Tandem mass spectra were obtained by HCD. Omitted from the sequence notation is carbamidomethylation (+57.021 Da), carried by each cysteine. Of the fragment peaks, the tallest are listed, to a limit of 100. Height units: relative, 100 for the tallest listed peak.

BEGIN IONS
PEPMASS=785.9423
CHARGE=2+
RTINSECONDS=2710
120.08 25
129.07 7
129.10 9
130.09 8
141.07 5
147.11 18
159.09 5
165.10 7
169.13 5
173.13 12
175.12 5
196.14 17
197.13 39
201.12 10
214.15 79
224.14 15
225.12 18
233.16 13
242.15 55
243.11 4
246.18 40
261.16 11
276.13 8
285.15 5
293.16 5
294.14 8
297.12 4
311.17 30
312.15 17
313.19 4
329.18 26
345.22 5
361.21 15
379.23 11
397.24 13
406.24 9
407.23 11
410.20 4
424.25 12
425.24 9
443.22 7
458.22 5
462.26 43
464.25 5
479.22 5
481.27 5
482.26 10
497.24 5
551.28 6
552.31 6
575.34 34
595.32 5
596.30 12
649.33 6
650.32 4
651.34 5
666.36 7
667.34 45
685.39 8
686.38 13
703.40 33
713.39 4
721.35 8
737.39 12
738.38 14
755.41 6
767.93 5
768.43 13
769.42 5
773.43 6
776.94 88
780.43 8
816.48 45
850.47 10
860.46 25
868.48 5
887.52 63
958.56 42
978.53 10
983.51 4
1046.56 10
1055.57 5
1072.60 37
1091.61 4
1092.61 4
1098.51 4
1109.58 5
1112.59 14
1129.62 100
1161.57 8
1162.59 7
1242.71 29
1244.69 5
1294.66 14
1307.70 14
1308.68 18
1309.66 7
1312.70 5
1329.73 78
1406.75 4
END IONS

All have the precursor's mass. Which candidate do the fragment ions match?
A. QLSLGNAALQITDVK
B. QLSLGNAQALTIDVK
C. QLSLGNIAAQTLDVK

A
Matched b and y ions per candidate: 17 for A, 12 for B and 13 for C.

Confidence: 0.99
Ions assigned: 147.11 is y1, 246.18 is y2, 361.21 is y3, 462.26 is y4, 575.34 is y5, 703.40 is y6, 816.48 is y7, 887.52 is y8, 958.56 is y9, 1072.60 is y10, 1129.62 is y11, 1242.71 is y12, 1329.73 is y13, 242.15 is b2, 329.18 is b3, 755.41 is b8, 868.48 is b9, 129.10 is y1-H2O, 130.09 is y1-NH3, 685.39 is y6-H2O, 1055.57 is y10-NH3, 1112.59 is y11-NH3, 1312.70 is y13-NH3, 224.14 is b2-H2O, 225.12 is b2-NH3, 311.17 is b3-H2O, 312.15 is b3-NH3, 424.25 is b4-H2O, 425.24 is b4-NH3, 481.27 is b5-H2O, 482.26 is b5-NH3, 595.32 is b6-H2O, 596.30 is b6-NH3, 666.36 is b7-H2O, 667.34 is b7-NH3, 737.39 is b8-H2O, 738.38 is b8-NH3, 850.47 is b9-H2O, 978.53 is b10-H2O, 1091.61 is b11-H2O, 1092.61 is b11-NH3, 1307.70 is b13-H2O, 1308.68 is b13-NH3, 1406.75 is b14-H2O, 214.15 is a2, 776.94 is precursor-H2O++, 173.13 is int(LS-CO), 201.12 is int(LS), 243.11 is int(GNA), 285.15 is int(LGN), 313.19 is int(ALQ), 458.22 is int(QITD)